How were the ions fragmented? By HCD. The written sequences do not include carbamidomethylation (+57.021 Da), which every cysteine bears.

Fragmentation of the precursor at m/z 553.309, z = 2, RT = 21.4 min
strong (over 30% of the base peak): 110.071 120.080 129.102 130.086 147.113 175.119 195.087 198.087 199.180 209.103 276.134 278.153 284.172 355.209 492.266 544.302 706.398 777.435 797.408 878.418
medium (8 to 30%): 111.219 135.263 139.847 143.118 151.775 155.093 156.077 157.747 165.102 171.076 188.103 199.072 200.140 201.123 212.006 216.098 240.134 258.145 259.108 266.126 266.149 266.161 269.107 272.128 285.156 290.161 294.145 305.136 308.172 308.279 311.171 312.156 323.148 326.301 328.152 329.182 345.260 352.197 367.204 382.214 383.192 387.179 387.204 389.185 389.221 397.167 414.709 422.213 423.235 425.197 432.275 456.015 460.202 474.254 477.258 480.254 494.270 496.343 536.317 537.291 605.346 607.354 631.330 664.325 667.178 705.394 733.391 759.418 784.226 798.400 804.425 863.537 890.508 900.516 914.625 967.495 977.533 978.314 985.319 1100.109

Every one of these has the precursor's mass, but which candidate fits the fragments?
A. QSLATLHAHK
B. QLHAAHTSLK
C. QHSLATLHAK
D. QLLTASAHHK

A
b and y ions matched in the spectrum: 11 for A, 2 for B, 4 for C and 4 for D.

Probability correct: 99%
Annotated peaks: immonium H 110.07, y1-H2O 129.10, y1-NH3 130.09, y1 147.11, a2 188.10, b2-H2O 198.09, b2-NH3 199.07, b2 216.10, y2-H2O 266.16, y2 284.17, b3-H2O 311.17, b3-NH3 312.16, b3 329.18, internal-TLH 352.20, y3 355.21, b7-H2O(2+) 367.20, b4-NH3 383.19, y7(2+) 389.22, internal-ATLH 423.24, y4-H2O 474.25, b9(2+) 480.25, y4 492.27, parent-H2O(2+) 544.30, y5 605.35, y6 706.40, b7-H2O 733.39, y7-H2O 759.42, y7 777.44